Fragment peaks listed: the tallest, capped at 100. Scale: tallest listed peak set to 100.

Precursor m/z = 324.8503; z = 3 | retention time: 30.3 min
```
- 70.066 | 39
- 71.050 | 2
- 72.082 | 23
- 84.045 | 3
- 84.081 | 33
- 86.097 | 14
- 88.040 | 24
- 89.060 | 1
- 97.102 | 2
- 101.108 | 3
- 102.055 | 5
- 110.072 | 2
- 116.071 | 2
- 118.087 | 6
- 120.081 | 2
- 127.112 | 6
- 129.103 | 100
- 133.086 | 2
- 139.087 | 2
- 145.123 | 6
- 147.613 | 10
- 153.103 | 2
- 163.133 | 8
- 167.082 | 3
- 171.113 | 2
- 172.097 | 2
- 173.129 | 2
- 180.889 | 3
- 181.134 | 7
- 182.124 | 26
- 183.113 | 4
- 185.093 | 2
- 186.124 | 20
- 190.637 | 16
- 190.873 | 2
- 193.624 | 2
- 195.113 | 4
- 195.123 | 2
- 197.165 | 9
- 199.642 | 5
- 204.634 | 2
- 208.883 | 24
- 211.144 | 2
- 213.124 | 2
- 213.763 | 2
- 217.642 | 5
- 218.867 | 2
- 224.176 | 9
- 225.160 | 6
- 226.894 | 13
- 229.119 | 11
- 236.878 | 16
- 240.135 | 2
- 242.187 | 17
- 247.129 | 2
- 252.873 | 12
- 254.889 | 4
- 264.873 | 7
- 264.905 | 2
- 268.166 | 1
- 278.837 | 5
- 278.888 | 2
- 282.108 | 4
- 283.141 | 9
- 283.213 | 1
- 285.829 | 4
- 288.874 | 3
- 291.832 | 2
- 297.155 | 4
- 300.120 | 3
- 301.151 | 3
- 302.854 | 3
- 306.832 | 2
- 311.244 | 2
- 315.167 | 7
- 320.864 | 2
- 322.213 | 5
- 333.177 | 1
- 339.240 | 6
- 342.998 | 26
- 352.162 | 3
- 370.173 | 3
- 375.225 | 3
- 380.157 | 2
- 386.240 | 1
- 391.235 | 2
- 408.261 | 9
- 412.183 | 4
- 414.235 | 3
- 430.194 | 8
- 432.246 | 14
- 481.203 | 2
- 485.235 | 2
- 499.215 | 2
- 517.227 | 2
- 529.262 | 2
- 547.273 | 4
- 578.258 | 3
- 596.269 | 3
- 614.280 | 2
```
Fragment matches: imm P = 70.066, imm K-NH3 = 84.081, imm D = 88.040, imm V = 72.082, b2 = 242.187, imm L/I = 86.097, y4 = 432.246, y2-H2O = 229.119, b4-H2O = 408.261, b2-H2O = 224.176, internal DGKE = 430.194, internal GKE = 315.167, b2-NH3 = 225.160, b3 = 339.240, y1 = 118.087, imm E = 102.055, b3-NH3 = 322.213, y5 = 547.273, internal GKE-H2O = 297.155, internal PSD-H2O = 282.108, internal PSD = 300.120, a1 = 101.108, y3 = 375.225, internal DGK = 301.151, y4-H2O = 414.235, imm E-H2O = 84.045, y5-H2O = 529.262, b4-H2O^2+ = 204.634, internal PSDGKE = 614.280, y2 = 247.129, a3 = 311.244, internal PSDGK = 485.235
Proposed sequence: KLPSDGKEV, 99%
Modifications: none
Chemical formula: C42H73N11O15
Share of listed intensity explained: 39%
Protein: Tandem C2 domains nuclear protein (TC2N, Q8N9U0)
Position in protein: 65-73
Residues whose order the peaks leave open: K1-L2

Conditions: The origin of the sample is Homo sapiens. The sample: strain: HAP1; material: cultured cells; extract: HLA class I immunopeptides (W6/32 immunoprecipitation). Enzyme: none (no digestion step). Fragmentation was carried out by HCD, with Q Exactive HF as the instrument.